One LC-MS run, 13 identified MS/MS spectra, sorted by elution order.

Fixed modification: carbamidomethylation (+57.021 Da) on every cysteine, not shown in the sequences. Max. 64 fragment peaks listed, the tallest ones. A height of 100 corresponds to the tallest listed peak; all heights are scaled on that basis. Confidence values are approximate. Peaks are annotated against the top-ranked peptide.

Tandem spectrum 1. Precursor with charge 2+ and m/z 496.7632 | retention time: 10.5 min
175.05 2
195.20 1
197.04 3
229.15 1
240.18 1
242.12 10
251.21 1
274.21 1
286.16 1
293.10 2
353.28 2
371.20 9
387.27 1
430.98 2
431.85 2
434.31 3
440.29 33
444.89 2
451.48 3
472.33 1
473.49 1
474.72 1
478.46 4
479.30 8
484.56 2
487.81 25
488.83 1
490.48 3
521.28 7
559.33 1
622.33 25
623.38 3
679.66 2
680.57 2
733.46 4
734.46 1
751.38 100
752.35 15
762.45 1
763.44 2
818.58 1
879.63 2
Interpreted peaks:
| m/z | ion |
|---|---|
| 434.31 | y3 |
| 521.28 | y4 |
| 622.33 | y5 |
| 751.38 | y6 |
| 440.29 | y7 2+ |
| 242.12 | b2 |
| 371.20 | b3 |
| 733.46 | y6-H2O |
| 487.81 | precursor-H2O 2+ |
| 623.38 | y5 M+1 |
| 734.46 | y6-H2O M+1 |
| 752.35 | y6 M+1 |
Best candidate: IKETSCVR
Confidence: very high, 99%
Precursor error: -0.2 ppm; Bond coverage: 5 of 7; Protein's organism: Bacillus subtilis; Order not fixed by the main ion series: C6-R8

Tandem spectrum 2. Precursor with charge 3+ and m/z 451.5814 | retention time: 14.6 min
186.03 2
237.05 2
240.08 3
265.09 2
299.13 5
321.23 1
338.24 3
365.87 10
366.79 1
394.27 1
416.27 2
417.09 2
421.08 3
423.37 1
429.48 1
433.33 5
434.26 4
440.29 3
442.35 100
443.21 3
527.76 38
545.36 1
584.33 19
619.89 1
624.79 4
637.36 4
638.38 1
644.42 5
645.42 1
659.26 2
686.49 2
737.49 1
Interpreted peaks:
| m/z | ion |
|---|---|
| 527.76 | y11 2+ |
| 584.33 | y12 2+ |
| 299.13 | b3 |
Best candidate: NALPKPNAAQSGGK
Confidence: high, 90%
Precursor error: +1.2 ppm; Bond coverage: 2 of 13; Protein's organism: Bacillus subtilis; Order not fixed by the main ion series: N1-A2, P4-K14

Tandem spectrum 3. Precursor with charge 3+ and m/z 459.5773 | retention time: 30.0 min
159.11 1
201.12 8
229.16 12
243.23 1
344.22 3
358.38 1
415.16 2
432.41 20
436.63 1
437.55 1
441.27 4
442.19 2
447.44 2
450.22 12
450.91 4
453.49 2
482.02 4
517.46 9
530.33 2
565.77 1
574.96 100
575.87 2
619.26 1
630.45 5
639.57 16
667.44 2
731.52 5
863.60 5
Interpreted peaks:
| m/z | ion |
|---|---|
| 530.33 | y5 |
| 667.44 | y6 |
| 863.60 | y8 |
| 432.41 | y8 2+ |
| 482.02 | y9 2+ |
| 517.46 | y10 2+ |
| 574.96 | y11 2+ |
| 639.57 | y12 2+ |
| 229.16 | b2 |
| 344.22 | b3 |
| 415.16 | b4 |
| 630.45 | y12-H2O 2+ |
| 201.12 | a2 or y2-NH3 |
Best candidate: VEDAVPVHPNTAK
Confidence: very high, 99%
Precursor error: +0.4 ppm; Bond coverage: 7 of 12; Protein's organism: Bacillus subtilis; Order not fixed by the main ion series: P6-V7, P9-K13

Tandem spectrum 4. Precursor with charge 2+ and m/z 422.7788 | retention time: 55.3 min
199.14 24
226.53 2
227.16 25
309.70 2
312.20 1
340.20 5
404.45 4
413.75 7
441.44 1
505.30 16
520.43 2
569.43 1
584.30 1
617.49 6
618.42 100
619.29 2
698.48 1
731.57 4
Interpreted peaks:
| m/z | ion |
|---|---|
| 404.45 | y4 |
| 505.30 | y5 |
| 618.42 | y6 |
| 731.57 | y7 |
| 227.16 | b2 |
| 340.20 | b3 |
| 698.48 | b7 |
| 199.14 | a2 |
| 413.75 | precursor-H2O 2+ |
| 619.29 | y6 M+1 |
Best candidate: LLITTVGK
Confidence: very high, 99%
Precursor error: +0.1 ppm; Bond coverage: 5 of 7; Protein's organism: Bacillus subtilis; Order not fixed by the main ion series: T5-G7

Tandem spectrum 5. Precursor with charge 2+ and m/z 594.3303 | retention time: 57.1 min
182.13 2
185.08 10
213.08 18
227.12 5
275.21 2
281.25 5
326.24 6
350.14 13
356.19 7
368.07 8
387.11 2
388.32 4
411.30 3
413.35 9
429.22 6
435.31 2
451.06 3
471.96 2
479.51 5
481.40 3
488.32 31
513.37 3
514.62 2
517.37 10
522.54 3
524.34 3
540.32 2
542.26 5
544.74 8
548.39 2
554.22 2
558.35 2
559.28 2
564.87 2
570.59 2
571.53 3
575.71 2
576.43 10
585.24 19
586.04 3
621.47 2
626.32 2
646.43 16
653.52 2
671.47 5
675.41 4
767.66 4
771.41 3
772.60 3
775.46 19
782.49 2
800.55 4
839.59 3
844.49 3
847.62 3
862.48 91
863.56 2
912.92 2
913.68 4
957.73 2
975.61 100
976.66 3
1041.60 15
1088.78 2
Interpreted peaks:
| m/z | ion |
|---|---|
| 275.21 | y2 |
| 388.32 | y3 |
| 517.37 | y4 |
| 646.43 | y5 |
| 775.46 | y6 |
| 862.48 | y7 |
| 975.61 | y8 |
| 488.32 | y8 2+ |
| 1088.78 | y9 |
| 544.74 | y9 2+ |
| 213.08 | b2 |
| 326.24 | b3 |
| 413.35 | b4 |
| 542.26 | b5 |
| 671.47 | b6 |
| 800.55 | b7 |
| 913.68 | b8 |
| 1041.60 | b9 |
| 844.49 | y7-H2O |
| 524.34 | b5-H2O |
| 653.52 | b6-H2O |
| 782.49 | b7-H2O |
| 185.08 | a2 |
| 585.24 | precursor-H2O 2+ |
| 863.56 | y7 M+1 |
| 976.66 | y8 M+1 |
Best candidate: VLISEEEIQK
Confidence: very high, 99%
Precursor error: +1.3 ppm; Bond coverage: 9 of 9; Protein's organism: Bacillus subtilis; Order not fixed by the main ion series: none

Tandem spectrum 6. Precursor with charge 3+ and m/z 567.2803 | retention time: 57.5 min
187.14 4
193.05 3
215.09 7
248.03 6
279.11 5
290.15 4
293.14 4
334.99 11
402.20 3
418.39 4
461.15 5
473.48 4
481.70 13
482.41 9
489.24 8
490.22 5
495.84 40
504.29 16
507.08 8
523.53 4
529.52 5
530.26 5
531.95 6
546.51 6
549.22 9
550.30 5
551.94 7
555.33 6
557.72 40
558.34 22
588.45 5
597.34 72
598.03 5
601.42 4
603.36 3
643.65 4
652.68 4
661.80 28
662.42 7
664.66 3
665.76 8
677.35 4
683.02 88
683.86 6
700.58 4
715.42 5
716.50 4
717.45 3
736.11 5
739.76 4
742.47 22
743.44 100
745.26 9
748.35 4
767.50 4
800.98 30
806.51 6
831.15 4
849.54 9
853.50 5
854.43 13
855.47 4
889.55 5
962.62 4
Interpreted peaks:
| m/z | ion |
|---|---|
| 504.29 | y9 2+ |
| 597.34 | y11 2+ |
| 661.80 | y12 2+ |
| 743.44 | y13 2+ |
| 800.98 | y14 2+ |
| 215.09 | b2 |
| 507.08 | b4 |
| 495.84 | b9 2+ |
| 489.24 | b4-H2O |
| 187.14 | a2 |
Best candidate: VDYEGEPLSHSTPIR
Confidence: high, 90%
Precursor error: -1.3 ppm; Bond coverage: 6 of 14; Protein's organism: Bacillus subtilis; Order not fixed by the main ion series: G5-E6, P7-S9, H10-R15

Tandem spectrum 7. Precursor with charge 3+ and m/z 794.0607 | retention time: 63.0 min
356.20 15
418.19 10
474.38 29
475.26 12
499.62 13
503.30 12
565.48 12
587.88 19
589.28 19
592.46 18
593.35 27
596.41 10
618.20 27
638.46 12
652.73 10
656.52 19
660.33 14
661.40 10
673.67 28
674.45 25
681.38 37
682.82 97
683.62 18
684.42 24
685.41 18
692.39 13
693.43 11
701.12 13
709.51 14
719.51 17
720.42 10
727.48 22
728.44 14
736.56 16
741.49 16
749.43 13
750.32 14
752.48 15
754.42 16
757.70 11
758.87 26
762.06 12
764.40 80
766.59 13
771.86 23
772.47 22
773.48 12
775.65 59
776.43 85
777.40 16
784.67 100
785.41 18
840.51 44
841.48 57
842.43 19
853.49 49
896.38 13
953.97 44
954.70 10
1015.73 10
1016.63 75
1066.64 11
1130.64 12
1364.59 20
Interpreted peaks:
| m/z | ion |
|---|---|
| 474.38 | y4 |
| 589.28 | y5 |
| 752.48 | y6 |
| 1364.59 | y12 |
| 682.82 | y12 2+ |
| 764.40 | y13 2+ |
| 754.42 | b7 |
| 853.49 | b8 |
| 1016.63 | b9 |
| 896.38 | b16 2+ |
| 953.97 | b17 2+ |
| 475.26 | y4 M+1 |
Best candidate: NTSKPIIVYPNSGEQYDPETK
Confidence: high, 90%
Precursor error: +0.4 ppm; Bond coverage: 6 of 20; Protein's organism: Bacillus subtilis; Order not fixed by the main ion series: N1-I7, P10-Q15, P18-K21

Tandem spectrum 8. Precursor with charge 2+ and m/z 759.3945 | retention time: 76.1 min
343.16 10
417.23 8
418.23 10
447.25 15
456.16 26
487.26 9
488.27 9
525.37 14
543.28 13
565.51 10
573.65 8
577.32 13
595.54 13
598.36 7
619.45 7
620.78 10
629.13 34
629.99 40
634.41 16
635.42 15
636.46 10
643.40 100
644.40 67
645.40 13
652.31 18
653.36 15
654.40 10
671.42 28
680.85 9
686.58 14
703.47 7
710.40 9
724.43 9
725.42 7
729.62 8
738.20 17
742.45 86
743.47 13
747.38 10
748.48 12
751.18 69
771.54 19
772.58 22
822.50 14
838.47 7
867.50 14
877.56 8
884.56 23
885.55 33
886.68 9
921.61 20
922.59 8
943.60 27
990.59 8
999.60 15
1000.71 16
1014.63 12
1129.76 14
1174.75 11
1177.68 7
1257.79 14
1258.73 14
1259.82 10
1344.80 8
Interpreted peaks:
| m/z | ion |
|---|---|
| 417.23 | y3 |
| 643.40 | y5 |
| 771.54 | y6 |
| 884.56 | y7 |
| 999.60 | y8 |
| 1257.79 | y10 |
| 629.13 | y10 2+ |
| 634.41 | b5 |
| 747.38 | b6 |
| 867.50 | y7-NH3 |
| 1258.73 | y10 M+1 |
Best candidate: FIEEDLKPEIER
Confidence: very high, 99%
Precursor error: -1.9 ppm; Bond coverage: 6 of 11; Protein's organism: Bacillus subtilis; Order not fixed by the main ion series: F1-I2, P8-E9, I10-R12

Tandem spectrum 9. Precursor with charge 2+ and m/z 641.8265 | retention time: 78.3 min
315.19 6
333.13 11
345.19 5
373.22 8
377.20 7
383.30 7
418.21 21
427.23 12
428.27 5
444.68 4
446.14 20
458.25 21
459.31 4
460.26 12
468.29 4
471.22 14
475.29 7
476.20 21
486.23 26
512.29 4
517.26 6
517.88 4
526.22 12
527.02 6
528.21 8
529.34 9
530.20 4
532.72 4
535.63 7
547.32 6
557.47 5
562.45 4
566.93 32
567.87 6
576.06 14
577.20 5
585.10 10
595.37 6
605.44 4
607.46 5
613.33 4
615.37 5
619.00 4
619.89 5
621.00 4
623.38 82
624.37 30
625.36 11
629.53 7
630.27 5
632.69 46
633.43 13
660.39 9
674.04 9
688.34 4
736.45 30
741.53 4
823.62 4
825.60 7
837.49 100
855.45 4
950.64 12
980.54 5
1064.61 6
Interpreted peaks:
| m/z | ion |
|---|---|
| 345.19 | y3 |
| 460.26 | y4 |
| 623.38 | y5 |
| 736.45 | y6 |
| 837.49 | y7 |
| 950.64 | y8 |
| 1064.61 | y9 |
| 333.13 | b3 |
| 446.14 | b4 |
| 547.32 | b5 |
| 660.39 | b6 |
| 605.44 | y5-H2O |
| 315.19 | b3-H2O |
| 529.34 | b5-H2O |
| 418.21 | a4 |
| 632.69 | precursor-H2O 2+ |
| 624.37 | y5 M+1 |
Best candidate: MSNITIYDVAR
Confidence: very high, 99%
Precursor error: -0.2 ppm; Bond coverage: 7 of 10; Protein's organism: Bacillus subtilis; Order not fixed by the main ion series: M1-S2, V9-R11

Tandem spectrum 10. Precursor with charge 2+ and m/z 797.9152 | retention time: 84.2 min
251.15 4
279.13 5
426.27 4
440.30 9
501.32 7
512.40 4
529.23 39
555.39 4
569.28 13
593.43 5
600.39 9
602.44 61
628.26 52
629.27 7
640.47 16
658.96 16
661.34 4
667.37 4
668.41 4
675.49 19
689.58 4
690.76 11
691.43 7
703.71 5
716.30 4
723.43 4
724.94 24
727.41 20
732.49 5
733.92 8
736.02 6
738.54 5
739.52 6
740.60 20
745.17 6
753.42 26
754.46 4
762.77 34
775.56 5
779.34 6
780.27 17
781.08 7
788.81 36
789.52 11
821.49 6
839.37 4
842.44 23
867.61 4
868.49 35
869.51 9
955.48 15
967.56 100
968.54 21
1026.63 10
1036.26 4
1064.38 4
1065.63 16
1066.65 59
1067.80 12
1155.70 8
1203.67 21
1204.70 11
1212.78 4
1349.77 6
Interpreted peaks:
| m/z | ion |
|---|---|
| 440.30 | y4 |
| 569.28 | y5 |
| 640.47 | y6 |
| 753.42 | y7 |
| 868.49 | y8 |
| 967.56 | y9 |
| 1066.65 | y10 |
| 1203.67 | y11 |
| 602.44 | y11 2+ |
| 658.96 | y12 2+ |
| 740.60 | y13 2+ |
| 279.13 | b2 |
| 529.23 | b4 |
| 628.26 | b5 |
| 727.41 | b6 |
| 842.44 | b7 |
| 955.48 | b8 |
| 1026.63 | b9 |
| 1155.70 | b10 |
| 1349.77 | b12 |
| 675.49 | b12 2+ |
| 724.94 | b13 2+ |
| 251.15 | a2 |
| 501.32 | a4 |
| 600.39 | a5 |
| 788.81 | precursor-H2O 2+ |
| 629.27 | b5 M+1 |
| 754.46 | y7 M+1 |
| 869.51 | y8 M+1 |
| 968.54 | y9 M+1 |
| 1067.80 | y10 M+1 |
| 1204.70 | y11 M+1 |
Best candidate: DYIHVVDLAEGHVK
Confidence: very high, 99%
Precursor error: +0.5 ppm; Bond coverage: 12 of 13; Protein's organism: Bacillus subtilis; Order not fixed by the main ion series: G11-H12

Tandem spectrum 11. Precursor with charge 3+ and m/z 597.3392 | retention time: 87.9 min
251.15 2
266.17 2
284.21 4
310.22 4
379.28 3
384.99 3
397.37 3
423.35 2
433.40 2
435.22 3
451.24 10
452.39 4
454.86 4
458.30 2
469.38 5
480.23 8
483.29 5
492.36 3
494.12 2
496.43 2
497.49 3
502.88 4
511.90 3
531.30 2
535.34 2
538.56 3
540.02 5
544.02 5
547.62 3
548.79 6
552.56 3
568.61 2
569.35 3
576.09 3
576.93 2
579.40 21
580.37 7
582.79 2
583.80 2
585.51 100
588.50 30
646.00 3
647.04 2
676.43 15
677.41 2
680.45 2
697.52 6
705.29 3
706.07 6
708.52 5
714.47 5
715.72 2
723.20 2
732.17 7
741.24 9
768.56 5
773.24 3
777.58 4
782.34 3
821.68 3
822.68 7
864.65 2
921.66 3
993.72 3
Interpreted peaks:
| m/z | ion |
|---|---|
| 310.22 | y2 |
| 423.35 | y3 |
| 480.23 | y4 |
| 579.40 | y5 |
| 676.43 | y6 |
| 777.58 | y7 |
| 511.90 | y10 2+ |
| 697.52 | b7 |
| 768.56 | b8 |
| 741.24 | b16 2+ |
| 580.37 | y5 M+1 |
| 677.41 | y6 M+1 |
Best candidate: KDAVLGLATGSTPVGLYK
Confidence: very high, 99%
Precursor error: -1.6 ppm; Bond coverage: 8 of 17; Protein's organism: Bacillus subtilis; Order not fixed by the main ion series: K1-L7, T9-S11, Y17-K18

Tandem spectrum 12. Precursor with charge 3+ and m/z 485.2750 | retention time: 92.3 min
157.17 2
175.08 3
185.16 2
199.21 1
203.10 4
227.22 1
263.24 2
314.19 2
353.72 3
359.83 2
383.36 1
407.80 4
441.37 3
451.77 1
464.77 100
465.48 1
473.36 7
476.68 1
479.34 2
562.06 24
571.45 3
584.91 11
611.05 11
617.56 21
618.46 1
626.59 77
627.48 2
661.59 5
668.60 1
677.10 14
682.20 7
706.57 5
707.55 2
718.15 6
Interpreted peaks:
| m/z | ion |
|---|---|
| 562.06 | y9 2+ |
| 626.59 | y10 2+ |
| 677.10 | y11 2+ |
| 203.10 | b2 |
| 473.36 | y4-NH3 |
| 617.56 | y10-H2O 2+ |
| 185.16 | b2-H2O |
| 175.08 | a2 |
Best candidate: TTEPLFFKPVFK
Confidence: high, 90%
Precursor error: +1.0 ppm; Bond coverage: 3 of 11; Protein's organism: Bacillus subtilis; Order not fixed by the main ion series: P4-K12

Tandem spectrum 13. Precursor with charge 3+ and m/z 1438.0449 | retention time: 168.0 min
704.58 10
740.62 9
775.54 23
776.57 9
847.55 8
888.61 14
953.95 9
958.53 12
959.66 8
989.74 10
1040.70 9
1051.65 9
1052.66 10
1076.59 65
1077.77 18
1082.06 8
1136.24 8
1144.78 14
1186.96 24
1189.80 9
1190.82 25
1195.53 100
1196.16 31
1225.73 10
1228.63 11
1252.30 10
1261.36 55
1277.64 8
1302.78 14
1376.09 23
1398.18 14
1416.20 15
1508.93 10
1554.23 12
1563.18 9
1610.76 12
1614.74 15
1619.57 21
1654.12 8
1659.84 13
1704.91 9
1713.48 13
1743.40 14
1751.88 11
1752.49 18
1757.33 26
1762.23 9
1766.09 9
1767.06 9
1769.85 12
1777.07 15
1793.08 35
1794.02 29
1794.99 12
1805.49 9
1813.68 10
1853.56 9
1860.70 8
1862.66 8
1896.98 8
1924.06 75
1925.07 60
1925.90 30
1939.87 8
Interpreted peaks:
| m/z | ion |
|---|---|
| 704.58 | y6 |
| 775.54 | y7 |
| 888.61 | y8 |
| 989.74 | y9 |
| 1076.59 | y10 |
| 1189.80 | y11 |
| 1302.78 | y12 |
| 1195.53 | y22 2+ |
| 1376.09 | y25 2+ |
| 1051.65 | b10 |
| 1277.64 | b12 |
| 847.55 | b16 2+ |
| 1793.08 | b17 |
| 1924.06 | b18 |
| 1769.85 | b33 2+ |
| 1860.70 | y34-H2O 2+ |
| 1654.12 | b31-NH3 2+ |
| 776.57 | y7 M+1 |
| 1077.77 | y10 M+1 |
| 1794.02 | b17 M+1 |
| 1925.07 | b18 M+1 |
Best candidate: TTDVTGIIHLPEGVEMVMPGDNTEMNVELISTIAIEEGTR
Confidence: high, 90%
Precursor error: +3.9 ppm; Bond coverage: 13 of 39; Protein's organism: Bacillus subtilis; Order not fixed by the main ion series: T1-L10, P11-E12, G13-E15, P19-E28, I35-R40

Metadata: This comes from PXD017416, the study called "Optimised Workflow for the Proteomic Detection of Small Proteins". Origin (species): Bacillus subtilis subsp. subtilis str. 168. The sample: strain: 168 trp+; material: cells; extract: trypsin digest; method: LTQ Orbitrap Elite, CID. Proteolytic enzyme: trypsin. Fragmentation was carried out by CID. Low-resolution MS/MS; allow 0.5 m/z on fragment masses.